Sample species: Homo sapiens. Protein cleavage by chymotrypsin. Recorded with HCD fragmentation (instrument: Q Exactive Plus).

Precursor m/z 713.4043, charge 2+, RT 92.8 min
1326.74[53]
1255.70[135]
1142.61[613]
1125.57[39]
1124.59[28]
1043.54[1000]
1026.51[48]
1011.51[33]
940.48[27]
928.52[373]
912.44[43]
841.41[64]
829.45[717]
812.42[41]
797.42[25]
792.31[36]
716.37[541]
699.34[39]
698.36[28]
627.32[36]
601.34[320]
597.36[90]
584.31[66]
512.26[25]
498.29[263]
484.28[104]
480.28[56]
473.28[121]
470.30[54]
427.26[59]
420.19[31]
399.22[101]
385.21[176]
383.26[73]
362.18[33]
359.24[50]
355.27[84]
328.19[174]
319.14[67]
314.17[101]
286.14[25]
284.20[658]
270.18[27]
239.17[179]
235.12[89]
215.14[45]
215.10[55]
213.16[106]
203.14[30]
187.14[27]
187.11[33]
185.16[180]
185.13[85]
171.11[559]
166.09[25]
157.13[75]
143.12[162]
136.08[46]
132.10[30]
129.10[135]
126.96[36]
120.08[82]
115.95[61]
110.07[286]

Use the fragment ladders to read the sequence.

Precursor: m/z 713.4043; charge: 2+; neutral mass: 1424.794 Da.

y series | from C-terminus | start H2O + H+ (19.018):
y1 132.10: +113.08 = L/I
y2 203.14: +71.04 = A
y3 359.24: +156.10 = R
y4 473.28: +114.04 = N
y5 601.34: +128.06 = Q
y6 716.37: +115.03 = D
y7 829.45: +113.08 = L/I
y8 928.52: +99.07 = V
y9 1043.54: +115.02 = D
y10 1142.61: +99.07 = V
y11 1255.70: +113.09 = L/I
y12 1326.74: +71.04 = A
Step from the final y ion to the whole peptide (MH+): 99.06 = V

Reading the b ions from the N-terminus, with a proton (1.007) as the start:
b2 171.11: +170.10 = a gap that fits A + V, or G + L/I (order open)
b3 284.20: +113.09 = L/I
b4 383.26: +99.06 = V
b5 498.29: +115.03 = D
b6 597.36: +99.07 = V

The matched sequence, VAIVDVIDQNRAL, has a theoretical mass of 1424.799 Da. Caveat: nothing in these steps tells L from I.

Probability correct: 99%
Annotated peaks:
y9: 1043.54
y7: 829.45
b3: 284.20
y10: 1142.61
b2: 171.11
y6: 716.37
y8: 928.52
y5: 601.34
b5: 498.29
internal-IV-CO: 185.16
internal-IVD: 328.19
a2: 143.12
y11: 1255.70
y4: 473.28
internal-IV: 213.16
internal-VDV: 314.17
b6: 597.36
y2-H2O: 185.13
a4: 355.27
b4: 383.26
y5-NH3: 584.31
internal-IVDV: 427.26
b5-H2O: 480.28
internal-VD: 215.10
a5: 470.30
y12: 1326.74
y3: 359.24
y9-NH3: 1026.51
y7-NH3: 812.42
y6-NH3: 699.34
internal-VD-CO: 187.11
y2: 203.14
y1: 132.10
y6-H2O: 698.36